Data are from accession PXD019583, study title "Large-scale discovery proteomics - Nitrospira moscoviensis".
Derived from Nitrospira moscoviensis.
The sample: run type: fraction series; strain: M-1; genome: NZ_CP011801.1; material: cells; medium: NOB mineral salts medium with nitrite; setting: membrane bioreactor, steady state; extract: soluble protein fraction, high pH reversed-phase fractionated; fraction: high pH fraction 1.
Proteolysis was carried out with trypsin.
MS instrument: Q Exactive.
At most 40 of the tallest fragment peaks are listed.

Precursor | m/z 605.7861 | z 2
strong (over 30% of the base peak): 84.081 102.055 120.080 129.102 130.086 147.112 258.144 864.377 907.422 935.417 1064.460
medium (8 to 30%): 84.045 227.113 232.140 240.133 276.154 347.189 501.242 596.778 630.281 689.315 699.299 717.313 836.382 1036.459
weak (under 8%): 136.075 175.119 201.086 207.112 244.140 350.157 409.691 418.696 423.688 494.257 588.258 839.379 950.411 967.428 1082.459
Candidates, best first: {"SRQEESFAEK": 0.99}
Elemental formula: C50H79N15O20
Calculated monoisotopic mass: 1209.5626 Da
Precursor error: -4.1 ppm
Share of listed intensity explained: 92%
Cleavages seen: 8 of 9
From protein: 6-phosphogluconate dehydrogenase (Decarboxylating) (gnd, A0A0K2GAZ1)
Order not shown by the fragments: S1-R2
Fragment annotation: 147.112 is y1+, 129.102 is y1-H2O+, 130.086 is y1-NH3+, 935.417 is b8+, 84.081 is immonium K-NH3, 120.080 is immonium F, 258.144 is y2-H2O+, 864.377 is b7+, 102.055 is immonium E, 1064.460 is b9+, 907.422 is a8+, 276.154 is y2+, 1036.459 is a9+, 717.313 is b6+, 836.382 is a7+, 347.189 is y3+, 227.113 is b2-NH3+, 630.281 is b5+, 84.045 is immonium E-H2O, 501.242 is b4+, 699.299 is b6-H2O+, 689.315 is a6+, 596.778 is p-H2O++, 201.086 is AE internal, 244.140 is b2+, 423.688 is b7-H2O++, 350.157 is b6-H2O++, 494.257 is y4+, 967.428 is y8+, 950.411 is y8-NH3+, 839.379 is y7+